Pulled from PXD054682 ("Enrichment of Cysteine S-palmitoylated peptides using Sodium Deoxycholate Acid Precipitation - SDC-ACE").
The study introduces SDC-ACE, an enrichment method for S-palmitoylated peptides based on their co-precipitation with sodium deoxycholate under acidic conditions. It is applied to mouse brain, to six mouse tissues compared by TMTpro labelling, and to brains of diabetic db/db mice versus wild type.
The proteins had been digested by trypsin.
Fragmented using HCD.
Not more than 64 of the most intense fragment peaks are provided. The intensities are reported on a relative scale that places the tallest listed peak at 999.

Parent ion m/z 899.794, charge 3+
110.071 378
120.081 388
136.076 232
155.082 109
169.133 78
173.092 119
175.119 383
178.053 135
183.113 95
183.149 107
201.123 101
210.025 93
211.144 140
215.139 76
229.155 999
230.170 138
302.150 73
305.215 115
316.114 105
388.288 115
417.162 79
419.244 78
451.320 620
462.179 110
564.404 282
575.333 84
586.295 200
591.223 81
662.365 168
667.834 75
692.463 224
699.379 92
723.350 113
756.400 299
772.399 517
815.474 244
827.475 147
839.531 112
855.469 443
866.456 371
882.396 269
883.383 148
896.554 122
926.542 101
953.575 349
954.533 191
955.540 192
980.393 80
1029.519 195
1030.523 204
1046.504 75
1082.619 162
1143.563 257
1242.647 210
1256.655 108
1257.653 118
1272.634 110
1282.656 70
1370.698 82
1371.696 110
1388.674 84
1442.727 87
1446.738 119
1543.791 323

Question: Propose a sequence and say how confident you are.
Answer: NRTVDIGVVTAEDALNYGFSGVMLR
Posterior probability: 99%
Lower-ranked matches: none in contention

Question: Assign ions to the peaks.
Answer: 175.119 = y1 | 419.244 = y3 | 575.333 = y5 | 662.365 = y6 | 866.456 = y8 | 1029.519 = y9 | 1143.563 = y10 | 1256.655 = y11 | 586.295 = b5 | 699.379 = b6 | 756.400 = b7 | 855.469 = b8 | 954.533 = b9 | 1370.698 = b13 | 827.475 = a8 | 926.542 = a9 | 316.114 = int AED | 417.162 = int TAED | 120.081 = F immonium | 136.076 = Y immonium | 955.540 = b9 M+1 | 1030.523 = y9 M+1 | 1257.653 = y11 M+1 | 1371.696 = b13 M+1

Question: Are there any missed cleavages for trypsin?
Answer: 1 skipped, after R2.

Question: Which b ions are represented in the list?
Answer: b5, b6, b7, b8, b9 and b13.

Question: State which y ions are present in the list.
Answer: y1, y3, y5, y6, y8, y9, y10 and y11.

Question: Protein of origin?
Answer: NADH dehydrogenase [ubiquinone] iron-sulfur protein 2, mitochondrial (Ndufs2, Q91WD5, Mus musculus), residues 270 to 294.